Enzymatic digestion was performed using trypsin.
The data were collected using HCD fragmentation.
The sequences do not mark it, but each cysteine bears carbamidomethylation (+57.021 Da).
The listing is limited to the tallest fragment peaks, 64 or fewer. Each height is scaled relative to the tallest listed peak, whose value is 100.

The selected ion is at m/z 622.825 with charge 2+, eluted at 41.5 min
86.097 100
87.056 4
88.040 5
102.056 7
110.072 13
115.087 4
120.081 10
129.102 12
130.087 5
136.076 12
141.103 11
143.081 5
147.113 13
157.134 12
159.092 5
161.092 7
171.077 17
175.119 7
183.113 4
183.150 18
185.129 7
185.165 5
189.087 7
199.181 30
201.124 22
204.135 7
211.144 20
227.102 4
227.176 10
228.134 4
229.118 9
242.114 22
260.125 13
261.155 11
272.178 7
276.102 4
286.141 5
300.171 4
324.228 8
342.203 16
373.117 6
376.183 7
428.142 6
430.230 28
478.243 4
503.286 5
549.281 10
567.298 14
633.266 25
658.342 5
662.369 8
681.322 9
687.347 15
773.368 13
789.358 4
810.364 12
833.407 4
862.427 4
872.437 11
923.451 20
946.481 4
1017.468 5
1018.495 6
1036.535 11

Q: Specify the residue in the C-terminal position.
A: It is lysine (K).

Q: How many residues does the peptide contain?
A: 12 residues in total.

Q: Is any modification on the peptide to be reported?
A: None to report.

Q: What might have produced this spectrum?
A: TSALVDLDPEGK
Estimated probability: 99%
Could also be: none in contention

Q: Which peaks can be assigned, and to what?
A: 86.097 = L/I immonium, 430.230 = y4, 242.114 = b3-H2O, 171.077 = b2-H2O, 773.368 = y7, 147.113 = y1, 260.125 = b3, 129.102 = y1-H2O, 872.437 = y8, 204.135 = y2, 102.056 = E immonium, 189.087 = b2, 161.092 = a2, 88.040 = D immonium, 130.087 = y1-NH3, 658.342 = y6

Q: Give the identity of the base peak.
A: Assignment for m/z 86.097: L/I immonium, i.e. the immonium ion of leucine or isoleucine.

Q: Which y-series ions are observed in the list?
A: y1, y2, y4, y6, y7 and y8.